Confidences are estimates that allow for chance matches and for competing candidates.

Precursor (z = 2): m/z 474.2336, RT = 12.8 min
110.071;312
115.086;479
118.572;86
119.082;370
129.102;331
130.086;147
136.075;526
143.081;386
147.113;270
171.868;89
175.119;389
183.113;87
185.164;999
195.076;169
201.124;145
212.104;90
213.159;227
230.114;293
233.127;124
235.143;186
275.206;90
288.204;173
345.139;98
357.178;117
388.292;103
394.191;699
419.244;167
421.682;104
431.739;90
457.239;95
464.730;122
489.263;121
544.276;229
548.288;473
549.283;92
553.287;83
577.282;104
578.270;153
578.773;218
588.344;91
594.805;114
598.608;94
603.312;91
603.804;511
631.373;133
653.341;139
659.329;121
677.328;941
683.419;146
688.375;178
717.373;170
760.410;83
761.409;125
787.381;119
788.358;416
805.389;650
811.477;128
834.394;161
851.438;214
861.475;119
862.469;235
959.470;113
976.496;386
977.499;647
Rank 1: AAQEEMLR
P(correct): 99%
Modifications: none
Formula: C38H66N12O14S
Precursor error: -1.7 ppm
Intensity explained: 33%
Bond coverage: 6 of 7
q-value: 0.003
From protein: Talin-1 (TLN1, Q9Y490)
Residues whose order the peaks leave open: none
Peak labels: 115.086 -> a2 | 143.081 -> b2 | 175.119 -> y1 | 288.204 -> y2 | 394.191 -> y6-H2O 2+ | 419.244 -> y3 | 548.288 -> y4 | 659.329 -> y5-H2O | 677.328 -> y5 | 787.381 -> y6-H2O | 788.358 -> y6-NH3 | 805.389 -> y6

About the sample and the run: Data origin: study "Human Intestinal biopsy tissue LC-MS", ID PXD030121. This sample is of Homo sapiens origin. Proteomic analysis of colon biopsy tissue from ulcerative colitis patients, comparing responders and non-responders to infliximab, and severe versus mild disease without infliximab history. The aim is to identify candidate drug targets and predictors of non-response to infliximab. Experimental condition: material: colon biopsy tissue; clinical group: severe ulcerative colitis; treatment: none (no infliximab history). Proteolytic enzyme: trypsin. Instrument: Orbitrap Exploris 480 (fragmentation by HCD).